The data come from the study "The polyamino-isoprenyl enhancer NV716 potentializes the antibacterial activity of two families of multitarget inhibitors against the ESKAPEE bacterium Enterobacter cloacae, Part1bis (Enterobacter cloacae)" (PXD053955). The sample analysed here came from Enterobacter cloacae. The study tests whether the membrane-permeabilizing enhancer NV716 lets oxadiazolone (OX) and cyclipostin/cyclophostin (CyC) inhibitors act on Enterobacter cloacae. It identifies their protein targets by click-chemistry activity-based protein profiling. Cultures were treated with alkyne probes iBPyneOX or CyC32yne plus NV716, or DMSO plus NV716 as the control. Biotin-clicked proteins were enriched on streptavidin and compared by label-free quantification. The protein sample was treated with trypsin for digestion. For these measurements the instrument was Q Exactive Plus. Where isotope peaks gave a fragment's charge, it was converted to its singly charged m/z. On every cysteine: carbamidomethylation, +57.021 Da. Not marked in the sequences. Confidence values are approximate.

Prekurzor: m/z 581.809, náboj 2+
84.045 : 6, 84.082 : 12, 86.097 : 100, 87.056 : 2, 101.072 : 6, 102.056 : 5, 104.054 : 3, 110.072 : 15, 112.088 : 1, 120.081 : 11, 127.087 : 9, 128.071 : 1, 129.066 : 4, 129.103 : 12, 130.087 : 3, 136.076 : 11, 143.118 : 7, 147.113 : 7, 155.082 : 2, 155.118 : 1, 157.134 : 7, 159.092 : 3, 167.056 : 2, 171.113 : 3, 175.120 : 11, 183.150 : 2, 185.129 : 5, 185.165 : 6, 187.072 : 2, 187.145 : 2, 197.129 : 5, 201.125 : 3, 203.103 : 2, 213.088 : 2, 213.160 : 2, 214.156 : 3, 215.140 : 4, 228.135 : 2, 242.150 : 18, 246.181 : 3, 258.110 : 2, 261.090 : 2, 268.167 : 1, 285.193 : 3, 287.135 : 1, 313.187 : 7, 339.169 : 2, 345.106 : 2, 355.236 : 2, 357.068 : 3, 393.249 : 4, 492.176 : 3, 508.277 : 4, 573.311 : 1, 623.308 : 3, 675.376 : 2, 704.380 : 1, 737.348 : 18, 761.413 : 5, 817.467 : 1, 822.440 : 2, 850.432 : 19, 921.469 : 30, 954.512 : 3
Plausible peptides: {"AGIALNDN[Deamidated]FVK": 0.98}
Modifications: deamidation on N8 | Molecular formula: C52H83N13O17 | Cleavages seen: 9 of 10 | Neutral mass: 1161.603 Da | Order not fixed by the main ion series: A1-G2
Matched peaks: y1 at 147.113, y2 at 246.181, y3 at 393.249, y4 at 508.277, y5 at 623.308, y6 at 737.348, y7 at 850.432, y8 at 921.469, b2 at 129.066, b3 at 242.150, b4 at 313.187, y1-H2O at 129.103, y1-NH3 at 130.087, a2 at 101.072, a3 at 214.156, a4 at 285.193, internal GI-CO at 143.118, internal IA-CO at 157.134, internal GI at 171.113, internal IA at 185.129, internal LN at 228.135, internal NDN[Deamidated] at 345.106, internal GIAL at 355.236, internal NDN[Deamidated]F at 492.176, immonium K-NH3 at 84.082, immonium L/I at 86.097, immonium N at 87.056, immonium F at 120.081